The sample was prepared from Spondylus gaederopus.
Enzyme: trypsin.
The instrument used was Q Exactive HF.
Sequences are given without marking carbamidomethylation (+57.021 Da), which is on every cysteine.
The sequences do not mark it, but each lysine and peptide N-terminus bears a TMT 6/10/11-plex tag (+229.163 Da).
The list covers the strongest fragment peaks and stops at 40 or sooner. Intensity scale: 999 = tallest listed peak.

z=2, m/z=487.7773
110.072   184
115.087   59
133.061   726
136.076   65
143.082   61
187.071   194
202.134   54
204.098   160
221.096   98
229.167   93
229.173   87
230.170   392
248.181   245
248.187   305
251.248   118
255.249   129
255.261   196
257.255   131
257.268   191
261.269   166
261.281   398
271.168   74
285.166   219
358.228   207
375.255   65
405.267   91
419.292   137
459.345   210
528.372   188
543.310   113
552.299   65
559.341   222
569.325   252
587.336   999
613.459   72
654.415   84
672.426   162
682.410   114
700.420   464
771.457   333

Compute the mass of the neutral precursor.
973.540 Da, which is the difference m/z − 1.00728 multiplied by 2.

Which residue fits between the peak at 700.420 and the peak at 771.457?
The difference is 71.037, which corresponds to alanine (A), residue mass 71.037.

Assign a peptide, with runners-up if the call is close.
QQTIAAN
Assignment confidence: 0.98
Could also be: none close

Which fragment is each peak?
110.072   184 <n/a>
115.087   59 <internal AA-CO>
133.061   726 <y1>
136.076   65 <n/a>
143.082   61 <internal AA>
187.071   194 <y2-NH3>
202.134   54 <n/a>
204.098   160 <y2>
221.096   98 <n/a>
229.167   93 <n/a>
229.173   87 <n/a>
230.170   392 <cleaved tag>
248.181   245 <n/a>
248.187   305 <n/a>
251.248   118 <n/a>
255.249   129 <n/a>
255.261   196 <n/a>
257.255   131 <n/a>
257.268   191 <n/a>
261.269   166 <n/a>
261.281   398 <n/a>
271.168   74 <n/a>
285.166   219 <n/a>
358.228   207 <b1>
375.255   65 <n/a>
405.267   91 <n/a>
419.292   137 <n/a>
459.345   210 <n/a>
528.372   188 <n/a>
543.310   113 <n/a>
552.299   65 <n/a>
559.341   222 <a3>
569.325   252 <b3-H2O>
587.336   999 <b3>
613.459   72 <n/a>
654.415   84 <n/a>
672.426   162 <a4>
682.410   114 <b4-H2O>
700.420   464 <b4>
771.457   333 <b5>

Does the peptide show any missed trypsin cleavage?
No missed cleavages.

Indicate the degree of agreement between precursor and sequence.
Error in ppm: +0.5 (calculated m/z 487.7771).

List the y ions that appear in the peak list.
y1 and y2.